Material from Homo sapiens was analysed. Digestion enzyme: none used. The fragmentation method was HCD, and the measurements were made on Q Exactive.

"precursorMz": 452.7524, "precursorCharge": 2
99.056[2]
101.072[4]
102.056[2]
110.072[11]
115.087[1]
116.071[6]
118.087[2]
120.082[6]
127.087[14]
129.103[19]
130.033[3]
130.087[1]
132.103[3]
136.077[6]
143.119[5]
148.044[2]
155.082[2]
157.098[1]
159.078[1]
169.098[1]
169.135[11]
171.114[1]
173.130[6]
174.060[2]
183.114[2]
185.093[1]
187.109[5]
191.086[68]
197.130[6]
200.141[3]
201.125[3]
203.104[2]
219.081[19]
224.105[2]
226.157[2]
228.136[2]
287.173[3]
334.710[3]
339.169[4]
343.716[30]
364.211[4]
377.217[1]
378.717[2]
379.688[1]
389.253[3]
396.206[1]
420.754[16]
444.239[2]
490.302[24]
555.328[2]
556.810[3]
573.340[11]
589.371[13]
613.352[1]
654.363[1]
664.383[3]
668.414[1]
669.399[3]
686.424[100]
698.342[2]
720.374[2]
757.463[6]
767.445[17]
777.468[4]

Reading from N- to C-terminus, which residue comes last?
L/I, that is, leucine or isoleucine.

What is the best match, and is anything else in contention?
M[+15.9949]APVTTRI
Confidence in the match: 99%

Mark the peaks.
132.103 y1, 155.082 b2-CH4SO, 169.098 int(AP), 169.135 int(PV-CO), 173.130 int(VT-CO), 183.114 int(VT-H2O), 185.093 int(TT-H2O), 191.086 a2, 197.130 int(PV), 201.125 int(VT), 203.104 int(TT), 219.081 b2, 334.710 y6-H2O++, 343.716 y6++, 389.253 y3, 420.754 prec-CH4SO++, 444.239 prec-NH3++, 490.302 y4, 555.328 int(PVTTR), 589.371 y5, 668.414 y6-H2O, 669.399 y6-NH3, 686.424 y6, 757.463 y7